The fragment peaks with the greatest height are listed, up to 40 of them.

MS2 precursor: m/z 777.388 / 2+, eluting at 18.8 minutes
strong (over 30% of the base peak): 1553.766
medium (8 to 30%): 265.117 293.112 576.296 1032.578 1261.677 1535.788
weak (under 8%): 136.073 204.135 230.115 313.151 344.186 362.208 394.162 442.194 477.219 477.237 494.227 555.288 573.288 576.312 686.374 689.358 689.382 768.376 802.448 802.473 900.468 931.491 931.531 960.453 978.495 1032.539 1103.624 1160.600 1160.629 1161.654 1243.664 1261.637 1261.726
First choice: YETGATELIVDGTGK [99%]
Modified residues: none
Elemental formula: C67H108N16O26
Explained intensity: 72%
Precursor neutral mass: 1552.761 Da
Peak identities: 1553.766 (parent), 1261.677 (y13), 293.112 (b2), 576.296 (y6), 265.117 (a2), 477.237 (y5), 1032.539 (y10), 689.382 (y7), 802.473 (y8), 768.376 (parent-H2O++), 1160.629 (y12), 136.073 (immonium Y), 931.491 (y9), 362.208 (y4), 394.162 (b3), 1243.664 (y13-H2O), 344.186 (y4-H2O), 978.495 (b9), 204.135 (y2), 960.453 (b9-H2O), 230.115 (TGA internal)

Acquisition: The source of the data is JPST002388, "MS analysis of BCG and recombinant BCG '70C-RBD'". The peptides come from proteins digested with trypsin. Note that the instrument was TripleTOF 5600.